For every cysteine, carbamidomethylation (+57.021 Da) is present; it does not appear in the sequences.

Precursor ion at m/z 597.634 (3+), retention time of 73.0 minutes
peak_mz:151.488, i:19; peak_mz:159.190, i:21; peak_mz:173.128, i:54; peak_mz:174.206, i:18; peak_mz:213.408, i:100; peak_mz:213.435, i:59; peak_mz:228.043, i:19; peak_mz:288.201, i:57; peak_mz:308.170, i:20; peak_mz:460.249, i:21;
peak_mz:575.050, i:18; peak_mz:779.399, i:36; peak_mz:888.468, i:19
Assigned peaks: 288.201 -> y2 +LR | 460.249 -> y4 +GD | 779.399 -> y7 +GYV | 308.170 -> b3 +AHV
Best match: AHVPLSEMFGYVGDLR (90%)
PTMs: none; Elemental formula: C81H123N21O23S; Monoisotopic mass: 1789.8821 Da; Backbone bonds with an ion: 4 of 15; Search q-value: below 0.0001; Taxon: Mycobacterium tuberculosis

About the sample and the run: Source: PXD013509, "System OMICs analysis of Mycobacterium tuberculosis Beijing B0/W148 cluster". This sample is of Mycobacterium tuberculosis origin. The sample: material: cells; medium: Middlebrook 7H9 with OADC; extract: whole-cell lysate, in-gel trypsin digest. Proteolysis was carried out with trypsin. Instrument: Q Exactive.